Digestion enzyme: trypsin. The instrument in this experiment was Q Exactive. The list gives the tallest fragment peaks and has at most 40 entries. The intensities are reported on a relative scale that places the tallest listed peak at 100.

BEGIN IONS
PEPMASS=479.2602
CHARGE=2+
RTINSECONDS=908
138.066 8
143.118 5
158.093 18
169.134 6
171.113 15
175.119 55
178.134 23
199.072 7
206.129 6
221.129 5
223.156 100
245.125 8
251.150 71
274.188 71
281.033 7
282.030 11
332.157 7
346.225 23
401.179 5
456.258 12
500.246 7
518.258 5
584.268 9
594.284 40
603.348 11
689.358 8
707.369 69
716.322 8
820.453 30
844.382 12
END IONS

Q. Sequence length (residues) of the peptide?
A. It contains 7 residues.

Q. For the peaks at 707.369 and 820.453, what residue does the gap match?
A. The gap is 113.084, which matches leucine or isoleucine (L/I), residue mass 113.084.

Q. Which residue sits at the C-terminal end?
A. Arginine, i.e. R.

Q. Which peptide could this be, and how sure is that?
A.
- HLKMC(cam)IR | fairly high, 90%

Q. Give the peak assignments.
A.
m/z 175.119: y1
m/z 707.369: y5
m/z 820.453: y6
m/z 251.150: b2
m/z 158.093: y1-NH3
m/z 223.156: a2